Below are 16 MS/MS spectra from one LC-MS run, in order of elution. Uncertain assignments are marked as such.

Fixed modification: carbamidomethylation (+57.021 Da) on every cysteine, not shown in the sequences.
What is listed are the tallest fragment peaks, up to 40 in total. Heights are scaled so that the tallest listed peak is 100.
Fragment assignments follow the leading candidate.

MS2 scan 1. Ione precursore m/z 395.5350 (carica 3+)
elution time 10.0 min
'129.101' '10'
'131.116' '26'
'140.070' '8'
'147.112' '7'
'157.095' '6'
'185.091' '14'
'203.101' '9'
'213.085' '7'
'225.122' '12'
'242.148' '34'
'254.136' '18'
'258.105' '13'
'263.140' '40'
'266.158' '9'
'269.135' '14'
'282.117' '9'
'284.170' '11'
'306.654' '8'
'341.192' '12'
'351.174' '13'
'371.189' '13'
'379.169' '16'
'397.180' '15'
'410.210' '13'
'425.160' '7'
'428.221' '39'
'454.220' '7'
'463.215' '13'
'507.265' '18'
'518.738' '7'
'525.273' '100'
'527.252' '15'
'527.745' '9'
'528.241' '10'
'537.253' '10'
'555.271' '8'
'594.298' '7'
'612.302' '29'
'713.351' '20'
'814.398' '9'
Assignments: y1 at 147.112, y2 at 284.170, y3 at 341.192, y4 at 428.221, y5 at 525.273, y5^2 at 263.140, y6 at 612.302, y6^2 at 306.654, y7 at 713.351, y8 at 814.398, b2 at 242.148, b3 at 371.189, y1-H2O at 129.101, y2-H2O at 266.158, y4-H2O at 410.210, y5-H2O at 507.265, y5-H2O^2 at 254.136, y6-H2O at 594.298, y9-H2O^2 at 463.215, y10-H2O^2 at 527.252, b2-NH3 at 225.122, b5-H2O at 555.271, int. SP-CO at 157.095, int. SP at 185.091, int. TT at 203.101, int. QE at 258.105, int. SGH at 282.117, int. PSGH at 379.169
Candidate: LQETTSPSGHK, confident

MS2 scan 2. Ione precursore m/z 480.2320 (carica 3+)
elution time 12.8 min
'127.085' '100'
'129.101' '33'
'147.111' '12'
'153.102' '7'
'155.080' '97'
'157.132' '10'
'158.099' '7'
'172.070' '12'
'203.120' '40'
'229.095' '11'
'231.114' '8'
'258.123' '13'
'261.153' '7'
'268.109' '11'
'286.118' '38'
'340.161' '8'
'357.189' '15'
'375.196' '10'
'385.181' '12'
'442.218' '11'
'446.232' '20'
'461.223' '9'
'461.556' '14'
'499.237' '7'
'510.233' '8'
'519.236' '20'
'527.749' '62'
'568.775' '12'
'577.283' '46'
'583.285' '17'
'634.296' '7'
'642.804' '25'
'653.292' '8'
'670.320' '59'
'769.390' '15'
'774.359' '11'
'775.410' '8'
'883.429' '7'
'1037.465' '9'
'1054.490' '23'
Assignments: y1 at 147.111, y2 at 261.153, y3 at 375.196, y4 at 446.232, y5 at 583.285, y6 at 670.320, y7 at 769.390, y8 at 883.429, y8^2 at 442.218, y9^2 at 499.237, y10 at 1054.490, y10^2 at 527.749, y11^2 at 577.283, y12^2 at 642.804, y13^3 at 461.223, b2 at 155.080, b3 at 286.118, b4 at 385.181, y1-H2O at 129.101, y6-NH3 at 653.292, y10-NH3 at 1037.465, y10-NH3^2 at 519.236, y11-NH3^2 at 568.775, y12-NH3^2 at 634.296, b3-H2O at 268.109, a2 at 127.085, a3 at 258.123, a4 at 357.189, int. GN at 172.070, int. MV-CO at 203.120, int. MV at 231.114, y13^3 13C at 461.556
Candidate: GPMVGNNVSHANNK, confident

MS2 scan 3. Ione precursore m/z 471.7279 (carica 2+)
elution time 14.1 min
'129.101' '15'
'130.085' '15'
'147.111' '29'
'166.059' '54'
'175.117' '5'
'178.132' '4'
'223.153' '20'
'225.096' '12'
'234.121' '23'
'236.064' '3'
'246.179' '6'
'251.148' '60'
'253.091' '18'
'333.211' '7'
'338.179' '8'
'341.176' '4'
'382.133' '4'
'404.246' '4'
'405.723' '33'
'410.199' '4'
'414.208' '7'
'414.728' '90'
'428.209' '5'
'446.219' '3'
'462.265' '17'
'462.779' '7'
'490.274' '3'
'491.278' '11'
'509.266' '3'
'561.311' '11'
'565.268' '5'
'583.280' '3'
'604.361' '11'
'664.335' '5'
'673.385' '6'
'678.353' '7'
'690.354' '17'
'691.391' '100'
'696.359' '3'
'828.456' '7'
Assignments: y1 at 175.117, y4 at 490.274, y5 at 561.311, y6 at 690.354, y7^2 at 414.208, b2 at 253.091, b3 at 382.133, a2 at 225.096
Candidate: DHEAMLAR, fairly confident
Another precursor seems to contribute: IHSLSASVK, charge 2, m/z 471.27; its peaks: y1 at 147.111, y2 at 246.179, b2 at 251.148, y3 at 333.211, b3 at 338.179, y4 at 404.246, y5 at 491.278, y6 at 604.361, y7 at 691.391, b7 at 696.359

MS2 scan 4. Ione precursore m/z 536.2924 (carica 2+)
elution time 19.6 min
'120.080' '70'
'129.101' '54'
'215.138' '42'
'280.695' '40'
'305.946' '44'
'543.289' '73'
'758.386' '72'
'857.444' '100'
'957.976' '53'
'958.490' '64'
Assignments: y5 at 543.289, y7 at 758.386, y8 at 857.444, y9 at 958.490, b2 at 215.138
Candidate: ITVNTPEAAR, fairly confident

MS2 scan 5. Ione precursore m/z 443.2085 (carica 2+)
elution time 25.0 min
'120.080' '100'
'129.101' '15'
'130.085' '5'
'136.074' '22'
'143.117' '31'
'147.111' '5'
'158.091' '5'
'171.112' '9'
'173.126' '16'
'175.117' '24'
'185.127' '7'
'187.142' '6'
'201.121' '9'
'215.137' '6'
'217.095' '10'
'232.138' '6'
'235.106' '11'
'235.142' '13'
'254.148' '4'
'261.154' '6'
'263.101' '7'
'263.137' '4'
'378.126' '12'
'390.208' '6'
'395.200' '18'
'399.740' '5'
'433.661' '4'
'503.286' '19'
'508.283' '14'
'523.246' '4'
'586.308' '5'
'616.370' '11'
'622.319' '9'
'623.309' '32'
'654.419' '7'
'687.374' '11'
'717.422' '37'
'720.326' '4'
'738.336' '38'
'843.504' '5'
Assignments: y1 at 175.117, y2 at 232.138, y3 at 395.200, y4 at 508.283, y5 at 623.309, y6 at 738.336, b2 at 263.101, b3 at 378.126, y1-NH3 at 158.091, y6-H2O at 720.326, a2 at 235.106, immonium F at 120.080, immonium Y at 136.074
Candidate: FDDIYGR, confident

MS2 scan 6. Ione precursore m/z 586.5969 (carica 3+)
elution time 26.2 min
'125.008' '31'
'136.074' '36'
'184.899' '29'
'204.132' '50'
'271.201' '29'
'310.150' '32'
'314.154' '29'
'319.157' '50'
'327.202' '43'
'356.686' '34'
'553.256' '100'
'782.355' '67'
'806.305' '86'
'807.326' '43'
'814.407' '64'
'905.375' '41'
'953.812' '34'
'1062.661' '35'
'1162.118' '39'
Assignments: y2 at 204.132, y3 at 319.157, y5 at 553.256, y7 at 782.355, b3 at 310.150, b7 at 806.305, b8 at 905.375, immonium Y at 136.074
Candidate: ATHYMSDVATQYADGK, fairly confident

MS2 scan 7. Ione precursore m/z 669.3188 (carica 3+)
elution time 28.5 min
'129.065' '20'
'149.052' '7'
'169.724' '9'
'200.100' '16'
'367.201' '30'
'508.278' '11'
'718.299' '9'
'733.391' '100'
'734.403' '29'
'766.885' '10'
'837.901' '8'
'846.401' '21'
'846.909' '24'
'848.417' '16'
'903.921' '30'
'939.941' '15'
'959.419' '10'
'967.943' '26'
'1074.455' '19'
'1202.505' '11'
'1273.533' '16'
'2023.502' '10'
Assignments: y4 at 508.278, y6 at 733.391, y6^2 at 367.201, y7 at 848.417, y14^2 at 846.401, y15^2 at 903.921, y17^2 at 967.943, b2 at 129.065, b3 at 200.100, b12 at 1273.533, y14-NH3^2 at 837.901, y17-NH3^2 at 959.419, y14^2 13C at 846.909
Candidate: AGADSCRPETLDPQYGLR, fairly confident

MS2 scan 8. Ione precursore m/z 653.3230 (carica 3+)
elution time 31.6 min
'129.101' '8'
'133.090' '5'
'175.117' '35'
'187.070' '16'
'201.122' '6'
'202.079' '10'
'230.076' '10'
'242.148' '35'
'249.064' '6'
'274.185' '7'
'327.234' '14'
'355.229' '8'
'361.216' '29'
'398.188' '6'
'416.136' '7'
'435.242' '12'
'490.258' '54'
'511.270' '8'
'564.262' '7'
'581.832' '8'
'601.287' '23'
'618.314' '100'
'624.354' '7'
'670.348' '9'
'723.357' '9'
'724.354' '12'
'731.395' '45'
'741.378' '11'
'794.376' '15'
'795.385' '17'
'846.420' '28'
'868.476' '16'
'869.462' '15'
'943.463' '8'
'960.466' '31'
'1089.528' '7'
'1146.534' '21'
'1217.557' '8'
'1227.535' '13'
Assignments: y1 at 175.117, y2 at 274.185, y3 at 361.216, y4 at 490.258, y5 at 618.314, y6 at 731.395, y7 at 846.420, y8 at 960.466, y9 at 1089.528, y10 at 1146.534, y11 at 1217.557, b3 at 242.148, b4 at 355.229, b8 at 670.348, b9 at 741.378, b14 at 1227.535, y5-NH3 at 601.287, b9-NH3 at 724.354, b10-NH3 at 795.385, a4 at 327.234, int. GE at 187.070, int. NS at 202.079, int. ND at 230.076, int. GEND at 416.136
Candidate: AGLINSGGAAGENDLQESVR, confident
Another precursor seems to contribute: RPPENEAPPVPFLHAQR, charge 3, m/z 652.35; its peaks: y4 at 511.270, y5 at 624.354, b7 at 794.376, y7 at 868.476

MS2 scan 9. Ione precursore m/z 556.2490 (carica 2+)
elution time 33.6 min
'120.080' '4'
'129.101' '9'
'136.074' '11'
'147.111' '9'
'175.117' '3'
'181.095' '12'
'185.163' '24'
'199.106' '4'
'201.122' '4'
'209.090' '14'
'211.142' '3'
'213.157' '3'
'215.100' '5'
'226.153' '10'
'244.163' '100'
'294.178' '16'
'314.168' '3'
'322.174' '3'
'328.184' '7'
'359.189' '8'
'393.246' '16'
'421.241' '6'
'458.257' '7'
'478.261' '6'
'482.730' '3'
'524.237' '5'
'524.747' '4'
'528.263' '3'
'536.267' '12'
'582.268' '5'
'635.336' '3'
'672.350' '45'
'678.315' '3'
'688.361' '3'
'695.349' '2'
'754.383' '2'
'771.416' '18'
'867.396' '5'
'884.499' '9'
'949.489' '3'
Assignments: y1 at 175.117, y4 at 582.268, y5 at 695.349, y7 at 867.396, y8^2 at 482.730, y5-NH3 at 678.315, b2-CH4SO at 181.095, immonium F at 120.080
Candidate: M[Oxidation]PGDLFMER, fairly confident

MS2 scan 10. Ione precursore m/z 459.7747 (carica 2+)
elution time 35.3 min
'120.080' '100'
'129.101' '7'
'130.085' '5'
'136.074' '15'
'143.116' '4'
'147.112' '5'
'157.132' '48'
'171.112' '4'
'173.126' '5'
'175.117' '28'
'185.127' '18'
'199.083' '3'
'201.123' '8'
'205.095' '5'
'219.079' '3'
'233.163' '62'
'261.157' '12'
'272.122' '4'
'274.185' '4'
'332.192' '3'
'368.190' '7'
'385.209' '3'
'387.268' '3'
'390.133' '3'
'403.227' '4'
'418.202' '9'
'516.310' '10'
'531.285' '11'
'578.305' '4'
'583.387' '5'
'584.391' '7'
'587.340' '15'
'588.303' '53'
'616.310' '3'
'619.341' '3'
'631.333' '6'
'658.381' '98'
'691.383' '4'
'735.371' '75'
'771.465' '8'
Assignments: y1 at 175.117, y2 at 274.185, y3 at 387.268, y4 at 516.310, y5 at 587.340, y6 at 658.381, y7 at 771.465, b2 at 261.157, b3 at 332.192, b4 at 403.227, a2 at 233.163, int. IA-CO at 157.132, int. IA at 185.127, int. AAE at 272.122, immonium F at 120.080
Candidate: FIAAELVR, tentative or FLAAELVR, tentative
Mass alone cannot separate the I and L versions.

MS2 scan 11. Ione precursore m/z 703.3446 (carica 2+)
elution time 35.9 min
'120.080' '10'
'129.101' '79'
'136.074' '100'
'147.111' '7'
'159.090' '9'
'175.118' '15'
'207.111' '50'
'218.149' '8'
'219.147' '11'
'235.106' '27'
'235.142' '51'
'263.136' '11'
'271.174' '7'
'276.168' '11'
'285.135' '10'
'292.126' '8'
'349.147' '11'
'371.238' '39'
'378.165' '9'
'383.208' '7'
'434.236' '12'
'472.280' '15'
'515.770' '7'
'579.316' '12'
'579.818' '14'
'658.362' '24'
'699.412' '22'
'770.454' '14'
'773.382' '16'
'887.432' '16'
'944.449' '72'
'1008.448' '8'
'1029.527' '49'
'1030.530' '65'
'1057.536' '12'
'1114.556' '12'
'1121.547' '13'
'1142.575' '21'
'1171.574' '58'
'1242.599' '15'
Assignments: y1 at 175.118, y3 at 371.238, y4 at 472.280, y5 at 658.362, y6 at 773.382, y7 at 887.432, y8 at 944.449, y9 at 1057.536, y10 at 1114.556, y11 at 1171.574, y12 at 1242.599, b2 at 235.106, b3 at 292.126, b4 at 349.147, a2 at 207.111, immonium Y at 136.074, immonium W at 159.090
Candidate: YAGGLGNDWTPVR, confident

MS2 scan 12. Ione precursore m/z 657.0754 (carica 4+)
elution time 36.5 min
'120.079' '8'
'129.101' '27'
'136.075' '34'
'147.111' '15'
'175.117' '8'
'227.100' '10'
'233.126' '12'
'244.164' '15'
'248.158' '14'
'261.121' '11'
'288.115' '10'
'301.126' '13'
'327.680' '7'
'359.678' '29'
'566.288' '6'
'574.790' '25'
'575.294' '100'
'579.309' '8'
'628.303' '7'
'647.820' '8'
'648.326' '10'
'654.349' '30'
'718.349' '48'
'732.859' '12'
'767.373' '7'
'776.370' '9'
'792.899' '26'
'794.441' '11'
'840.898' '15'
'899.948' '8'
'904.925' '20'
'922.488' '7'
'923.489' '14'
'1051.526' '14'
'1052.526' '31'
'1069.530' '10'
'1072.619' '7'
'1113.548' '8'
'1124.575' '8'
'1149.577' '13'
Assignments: y1 at 175.117, y6 at 718.349, y6^2 at 359.678, b2 at 301.126, b5 at 628.303, b9 at 1124.575, b12^2 at 732.859, b13^2 at 776.370, b14^2 at 840.898, b15^2 at 904.925, y6-CH4SO at 654.349, y6-CH4SO^2 at 327.680, b13-H2O^2 at 767.373, immonium F at 120.079, immonium Y at 136.075
Candidate: HYEVVFIVHPDQSEQVPAM[Oxidation]VER, fairly confident

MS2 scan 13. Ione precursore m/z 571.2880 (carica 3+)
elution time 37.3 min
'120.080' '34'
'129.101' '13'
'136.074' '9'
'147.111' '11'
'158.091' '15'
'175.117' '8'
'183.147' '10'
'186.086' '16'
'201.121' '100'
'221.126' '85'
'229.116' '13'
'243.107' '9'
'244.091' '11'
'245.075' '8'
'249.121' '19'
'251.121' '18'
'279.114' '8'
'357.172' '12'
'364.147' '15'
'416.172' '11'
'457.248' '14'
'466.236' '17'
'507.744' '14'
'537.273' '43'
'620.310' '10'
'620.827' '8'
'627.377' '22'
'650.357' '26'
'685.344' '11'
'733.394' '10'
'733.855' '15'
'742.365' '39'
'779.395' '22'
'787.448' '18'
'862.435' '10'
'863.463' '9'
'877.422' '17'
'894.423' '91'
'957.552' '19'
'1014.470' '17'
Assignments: y1 at 147.111, y8 at 877.422, y9 at 1014.470, y9^2 at 507.744, y11^2 at 620.827, y12^2 at 685.344, y13^2 at 742.365, b2 at 229.116, y1-H2O at 129.101, y13-NH3^2 at 733.855, a2 at 201.121, int. LNE at 357.172
Candidate: DLNELLHSADVDKDK, fairly confident
Another precursor seems to contribute: MFELYPGQR, charge 2, m/z 570.78; its peaks: y1 at 175.117, b2 at 279.114, y4 at 457.248, y5 at 620.310, y6 at 733.394, y7 at 862.435

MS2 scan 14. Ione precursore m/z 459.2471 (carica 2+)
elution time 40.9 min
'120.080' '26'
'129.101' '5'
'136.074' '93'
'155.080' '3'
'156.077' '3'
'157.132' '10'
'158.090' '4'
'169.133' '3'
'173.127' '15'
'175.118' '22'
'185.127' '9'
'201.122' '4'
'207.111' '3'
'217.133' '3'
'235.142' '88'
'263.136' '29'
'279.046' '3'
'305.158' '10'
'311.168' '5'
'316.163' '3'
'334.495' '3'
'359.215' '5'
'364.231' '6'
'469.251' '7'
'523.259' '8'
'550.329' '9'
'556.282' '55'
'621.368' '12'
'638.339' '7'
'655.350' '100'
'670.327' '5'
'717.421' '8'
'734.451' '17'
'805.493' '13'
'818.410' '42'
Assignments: y1 at 175.118, y3 at 469.251, y4 at 556.282, y5 at 655.350, y6 at 818.410, b2 at 263.136, y1-NH3 at 158.090, y2-NH3 at 305.158, a2 at 235.142, immonium F at 120.080, immonium Y at 136.074
Candidate: VYVSFFR, confident

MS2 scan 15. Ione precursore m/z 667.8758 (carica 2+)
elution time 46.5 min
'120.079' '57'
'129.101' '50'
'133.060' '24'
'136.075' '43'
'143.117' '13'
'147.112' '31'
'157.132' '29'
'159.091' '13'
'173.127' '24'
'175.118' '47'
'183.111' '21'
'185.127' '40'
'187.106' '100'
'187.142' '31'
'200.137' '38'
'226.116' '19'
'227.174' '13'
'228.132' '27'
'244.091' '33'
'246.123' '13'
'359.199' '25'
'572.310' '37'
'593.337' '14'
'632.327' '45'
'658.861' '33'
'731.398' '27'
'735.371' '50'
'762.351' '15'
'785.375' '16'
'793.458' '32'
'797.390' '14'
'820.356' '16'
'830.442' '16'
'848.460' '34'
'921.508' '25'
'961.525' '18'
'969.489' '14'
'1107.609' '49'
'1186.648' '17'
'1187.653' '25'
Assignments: y1 at 175.118, y5 at 593.337, y7 at 793.458, y8 at 921.508, y10 at 1107.609, b2 at 228.132, a2 at 200.137, parent-H2O^2 at 658.861, immonium Y at 136.075
Candidate: QVSVQSLIAAYR, fairly confident

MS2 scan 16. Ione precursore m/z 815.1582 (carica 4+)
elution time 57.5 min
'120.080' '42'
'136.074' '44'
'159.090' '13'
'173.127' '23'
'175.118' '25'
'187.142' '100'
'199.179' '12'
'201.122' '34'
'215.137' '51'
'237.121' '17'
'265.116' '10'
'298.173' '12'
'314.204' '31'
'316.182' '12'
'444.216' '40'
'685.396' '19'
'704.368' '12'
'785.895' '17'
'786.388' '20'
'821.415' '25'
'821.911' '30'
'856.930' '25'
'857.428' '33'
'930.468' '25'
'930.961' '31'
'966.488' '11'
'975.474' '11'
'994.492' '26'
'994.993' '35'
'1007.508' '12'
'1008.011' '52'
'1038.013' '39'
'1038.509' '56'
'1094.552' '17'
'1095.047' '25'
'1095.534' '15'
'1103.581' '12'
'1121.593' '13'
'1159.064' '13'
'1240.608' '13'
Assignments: y1 at 175.118, y4 at 444.216, y6 at 685.396, y9 at 1038.509, y12^2 at 704.368, y13^2 at 785.895, y14^2 at 821.415, y15^2 at 856.930, y16^2 at 930.468, y18^2 at 994.492, y19^2 at 1038.013, y20^2 at 1094.552, y21^2 at 1159.064, y22^2 at 1240.608, b2 at 215.137, b3 at 316.182, b3-H2O at 298.173, a2 at 187.142, int. LS-CO at 173.127, int. LS at 201.122, int. TY-CO at 237.121, int. TY at 265.116, immonium F at 120.080, immonium Y at 136.074, y14^2 13C at 821.911, y15^2 13C at 857.428, y18^2 13C at 994.993, y20^2 13C at 1095.047
Candidate: TITYGELYELSGAFAAYLQQHTDLKPGDR, confident

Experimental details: The peptides result from digestion with trypsin. Acquisition: HCD on Orbitrap Exploris 480.